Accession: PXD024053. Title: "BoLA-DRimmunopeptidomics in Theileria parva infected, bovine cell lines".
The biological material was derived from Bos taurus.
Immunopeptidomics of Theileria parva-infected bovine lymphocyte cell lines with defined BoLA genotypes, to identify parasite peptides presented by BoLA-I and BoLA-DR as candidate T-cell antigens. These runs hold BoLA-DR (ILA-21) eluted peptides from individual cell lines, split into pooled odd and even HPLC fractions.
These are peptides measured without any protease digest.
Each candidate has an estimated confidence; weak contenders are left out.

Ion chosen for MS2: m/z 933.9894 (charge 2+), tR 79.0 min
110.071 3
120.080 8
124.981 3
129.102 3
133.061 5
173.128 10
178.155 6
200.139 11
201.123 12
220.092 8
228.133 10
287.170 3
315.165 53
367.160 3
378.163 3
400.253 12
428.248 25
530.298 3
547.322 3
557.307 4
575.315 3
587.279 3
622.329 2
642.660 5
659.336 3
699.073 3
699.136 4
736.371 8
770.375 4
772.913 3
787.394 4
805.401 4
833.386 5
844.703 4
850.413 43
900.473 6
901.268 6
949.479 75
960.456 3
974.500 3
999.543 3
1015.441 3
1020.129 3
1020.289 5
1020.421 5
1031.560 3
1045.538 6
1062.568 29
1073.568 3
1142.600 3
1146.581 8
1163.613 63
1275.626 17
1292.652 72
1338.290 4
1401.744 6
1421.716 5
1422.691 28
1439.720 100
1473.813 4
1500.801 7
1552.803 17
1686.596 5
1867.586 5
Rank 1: SLNIFETIVNNRVFSN
Assignment confidence: firm
PTMs: none; Molecular formula: C83H131N23O26; Theoretical neutral mass: 1865.9636 Da; Precursor error: +0.4 ppm; Cleavages seen: 14 of 15; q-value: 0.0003; From protein: G protein subunit alpha 13 (GNA13, G5E6P3); Residues: 268-283; Species: Bos taurus; Measured neutral mass: 1865.964 Da; Stretches of unproven order: S1-L2
Peak identities: 133.061 (y1); 220.092 (y2); 367.160 (y3); 622.329 (y5); 736.371 (y6); 850.413 (y7); 949.479 (y8); 1062.568 (y9); 1163.613 (y10); 1292.652 (y11); 1439.720 (y12); 1552.803 (y13); 201.123 (b2); 315.165 (b3); 428.248 (b4); 575.315 (b5); 805.401 (b7); 1401.744 (b12); 1500.801 (b13); 833.386 (y7-NH3); 1045.538 (y9-NH3); 1146.581 (y10-NH3); 1275.626 (y11-NH3); 1421.716 (y12-H2O); 1422.691 (y12-NH3); 557.307 (b5-H2O); 787.394 (b7-H2O); 900.473 (b8-H2O); 999.543 (b9-H2O); 173.128 (a2); 287.170 (a3); 400.253 (a4); 547.322 (a5); 200.139 (internal-LN-CO); 228.133 (internal-LN); 378.163 (internal-FET); 120.080 (F immonium)